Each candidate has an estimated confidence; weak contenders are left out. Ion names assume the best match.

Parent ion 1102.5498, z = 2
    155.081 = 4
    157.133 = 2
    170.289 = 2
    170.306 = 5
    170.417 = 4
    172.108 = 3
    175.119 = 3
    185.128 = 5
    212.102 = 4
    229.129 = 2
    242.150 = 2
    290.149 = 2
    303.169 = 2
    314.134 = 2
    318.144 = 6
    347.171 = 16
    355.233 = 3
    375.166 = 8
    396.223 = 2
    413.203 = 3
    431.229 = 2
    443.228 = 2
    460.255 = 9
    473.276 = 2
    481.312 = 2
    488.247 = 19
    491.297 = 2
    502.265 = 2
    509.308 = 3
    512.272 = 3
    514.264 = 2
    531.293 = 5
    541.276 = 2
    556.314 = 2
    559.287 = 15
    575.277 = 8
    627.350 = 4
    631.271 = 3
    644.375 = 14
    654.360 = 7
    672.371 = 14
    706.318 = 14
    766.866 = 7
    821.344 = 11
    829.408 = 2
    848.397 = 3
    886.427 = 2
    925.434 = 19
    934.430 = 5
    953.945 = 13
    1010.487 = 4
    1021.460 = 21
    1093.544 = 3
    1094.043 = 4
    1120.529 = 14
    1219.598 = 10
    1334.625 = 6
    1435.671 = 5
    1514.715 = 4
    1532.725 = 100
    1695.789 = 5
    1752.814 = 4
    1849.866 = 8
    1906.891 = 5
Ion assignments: 175.119: y1 +R; 488.247: y4 +PSE; 575.277: y5 +S; 706.318: y6 +M; 821.344: y7 +D; 934.430: y8 +L; 1021.460: y9 +S; 1120.529: y10 +V; 1219.598: y11 +V; 1334.625: y12 +D; 1435.671: y13 +T; 1532.725: y14 +P; 766.866: y14 2+; 1695.789: y15 +Y; 848.397: y15 2+; 1752.814: y16 +G; 1849.866: y17 +P; 925.434: y17 2+; 1906.891: y18 +G; 953.945: y18 2+; 1010.487: y19 2+ +I; 185.128: b2 +LA; 355.233: b4 +IG; 509.308: b6 +PG; 672.371: b7 +Y; 1514.715: y14-H2O; 491.297: b6-H2O; 654.360: b7-H2O; 157.133: a2; 481.312: a6; 644.375: a7; 1093.544: prec-H2O 2+; 1094.043: prec-NH3 2+; 155.081: GP internal; 212.102: GPG internal; 242.150: AIG internal; 314.134: PTD internal; 318.144: PGY internal; 375.166: GPGY internal; 413.203: PTDV internal; 512.272: PTDVV internal; 631.271: PGYPTD internal
Potential peptides:
#1 LAIGPGYPTDVVSLDMSPSER (confidence 0.99)
Formula: C96H154N24O33S
Theoretical neutral mass: 2203.0831 Da
Explained intensity: 81%
Bonds covered: 17 of 20
From protein: Fructose-1,6-bisphosphatase (Pden_1876, A1B377)
Organism: Paracoccus denitrificans
Residues the ladder does not order: L1-A2, P18-E20

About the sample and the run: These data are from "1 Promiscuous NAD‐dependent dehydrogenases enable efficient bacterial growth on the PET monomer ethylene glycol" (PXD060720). Taxonomy: Paracoccus denitrificans SD1. Cell pellets lysed in detergent with heat and sonication, reduced (TCEP), alkylated (iodoacetamide), SP3 cleanup and tryptic digest, C18 desalting; nanoLC C18 reversed-phase, Orbitrap, data-independent acquisition. Conditions of this sample: material: cells. Proteins were digested with trypsin. Spectra were recorded on Orbitrap Exploris 480 using HCD fragmentation.